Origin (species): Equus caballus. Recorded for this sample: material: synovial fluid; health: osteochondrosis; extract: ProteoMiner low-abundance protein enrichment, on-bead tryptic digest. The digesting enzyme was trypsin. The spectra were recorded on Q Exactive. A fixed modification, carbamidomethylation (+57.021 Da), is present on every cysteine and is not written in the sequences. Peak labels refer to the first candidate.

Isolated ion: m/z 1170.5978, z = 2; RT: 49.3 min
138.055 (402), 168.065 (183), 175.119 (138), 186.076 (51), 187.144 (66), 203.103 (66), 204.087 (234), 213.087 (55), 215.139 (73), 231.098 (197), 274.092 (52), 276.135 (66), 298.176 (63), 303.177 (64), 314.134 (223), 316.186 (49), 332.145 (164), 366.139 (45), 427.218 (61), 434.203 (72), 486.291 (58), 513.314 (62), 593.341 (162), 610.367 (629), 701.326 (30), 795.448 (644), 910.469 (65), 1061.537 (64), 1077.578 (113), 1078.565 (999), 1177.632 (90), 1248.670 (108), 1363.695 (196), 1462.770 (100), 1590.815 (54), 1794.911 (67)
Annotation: 175.119: y1 | 187.144: internal TI-CO | 203.103: a2 | 213.087: b2-H2O | 215.139: internal TI | 231.098: b2 | 276.135: internal FQ | 298.176: internal TIT-H2O | 303.177: y2 | 314.134: b3-H2O | 316.186: internal TIT | 332.145: b3 | 427.218: b4-H2O | 434.203: internal TGFQ | 513.314: y4 | 593.341: y5-NH3 | 610.367: y5 | 795.448: y7 | 910.469: y8 | 1061.537: y10-NH3 | 1078.565: y10 | 1177.632: y11 | 1248.670: y12 | 1363.695: y13 | 1462.770: y14 | 1590.815: y15 | 1794.911: y17
Top candidate: TETITGFQVDAVPAN(deam)GQPPIQR (almost certain, 99%)
Modified residues: deamidation on N15
Calculated monoisotopic mass: 2339.1757 Da
Error: +2.3 ppm
Matched intensity: 80%
From protein: Fibronectin (FN1, Q28377)
Observed mass: 2339.181 Da